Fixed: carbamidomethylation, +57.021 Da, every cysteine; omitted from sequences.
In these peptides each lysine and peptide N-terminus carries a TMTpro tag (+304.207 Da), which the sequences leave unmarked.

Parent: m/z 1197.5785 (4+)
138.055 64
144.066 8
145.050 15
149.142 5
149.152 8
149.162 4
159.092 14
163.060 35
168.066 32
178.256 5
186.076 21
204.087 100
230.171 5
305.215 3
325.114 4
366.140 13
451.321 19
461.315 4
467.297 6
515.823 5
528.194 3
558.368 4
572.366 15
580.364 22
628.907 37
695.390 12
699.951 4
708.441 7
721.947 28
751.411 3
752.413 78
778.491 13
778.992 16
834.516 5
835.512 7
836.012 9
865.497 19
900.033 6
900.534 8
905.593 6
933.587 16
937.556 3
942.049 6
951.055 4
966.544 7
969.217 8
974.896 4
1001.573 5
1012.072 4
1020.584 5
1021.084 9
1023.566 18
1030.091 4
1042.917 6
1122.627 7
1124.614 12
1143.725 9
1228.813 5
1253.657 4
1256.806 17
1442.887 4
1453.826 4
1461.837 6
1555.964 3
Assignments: nothing assigned
Possible peptides: unidentified
Observed mass: 4786.285 Da

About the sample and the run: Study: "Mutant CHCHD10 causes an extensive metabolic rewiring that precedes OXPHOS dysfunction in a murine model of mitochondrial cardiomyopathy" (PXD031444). This sample is of Mus musculus origin. Peptides were generated by digestion with trypsin. How were the spectra acquired? On Orbitrap Fusion Lumos, using HCD.